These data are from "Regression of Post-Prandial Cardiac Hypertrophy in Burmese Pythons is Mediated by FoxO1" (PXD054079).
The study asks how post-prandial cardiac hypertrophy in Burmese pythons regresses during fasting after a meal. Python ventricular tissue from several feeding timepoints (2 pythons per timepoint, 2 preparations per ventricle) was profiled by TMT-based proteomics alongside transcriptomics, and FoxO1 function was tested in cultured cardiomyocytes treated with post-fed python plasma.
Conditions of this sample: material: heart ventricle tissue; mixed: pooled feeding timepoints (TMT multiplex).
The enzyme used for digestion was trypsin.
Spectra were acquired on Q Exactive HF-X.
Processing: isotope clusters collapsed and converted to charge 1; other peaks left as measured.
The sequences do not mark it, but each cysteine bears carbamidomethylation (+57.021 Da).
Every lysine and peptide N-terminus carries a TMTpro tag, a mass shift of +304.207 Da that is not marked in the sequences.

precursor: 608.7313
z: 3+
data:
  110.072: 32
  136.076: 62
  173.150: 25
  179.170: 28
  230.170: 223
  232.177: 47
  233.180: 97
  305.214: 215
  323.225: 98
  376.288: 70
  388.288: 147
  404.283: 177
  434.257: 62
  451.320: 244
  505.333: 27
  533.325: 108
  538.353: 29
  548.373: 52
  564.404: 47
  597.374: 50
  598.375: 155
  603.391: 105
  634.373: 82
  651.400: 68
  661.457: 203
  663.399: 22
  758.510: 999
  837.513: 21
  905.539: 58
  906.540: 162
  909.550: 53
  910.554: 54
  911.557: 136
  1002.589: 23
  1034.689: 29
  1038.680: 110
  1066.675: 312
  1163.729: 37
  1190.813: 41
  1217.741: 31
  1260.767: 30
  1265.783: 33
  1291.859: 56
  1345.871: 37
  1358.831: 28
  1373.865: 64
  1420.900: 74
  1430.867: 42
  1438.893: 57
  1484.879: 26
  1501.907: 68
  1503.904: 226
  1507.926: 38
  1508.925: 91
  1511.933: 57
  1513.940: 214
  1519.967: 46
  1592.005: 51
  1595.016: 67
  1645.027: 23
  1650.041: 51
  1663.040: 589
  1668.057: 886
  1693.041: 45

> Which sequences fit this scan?
VETKPPLK (prob. 0.99)

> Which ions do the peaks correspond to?
305.21 (cleaved tag), 376.29 (a1), 404.28 (b1), 451.32 (y1), 505.33 (a2), 533.33 (b2), 564.40 (y2), 634.37 (b3), 661.46 (y3), 663.40 (int. ETK), 758.51 (y4), 1038.68 (a4), 1066.68 (b4), 1163.73 (b5), 1190.81 (y5), 1291.86 (y6), 1345.87 (a7), 1373.87 (b7), 1420.90 (y7)

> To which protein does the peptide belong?
Triadin (LOC103063952, A0A9F5IW50), residues 155 to 162.

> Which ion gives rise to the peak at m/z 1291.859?
At m/z 1291.859 the ion is y6, which denotes the last 6 residues (TKPPLK), charge 1+.

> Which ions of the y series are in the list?
y1, y2, y3, y4, y5, y6 and y7.

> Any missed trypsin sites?
No.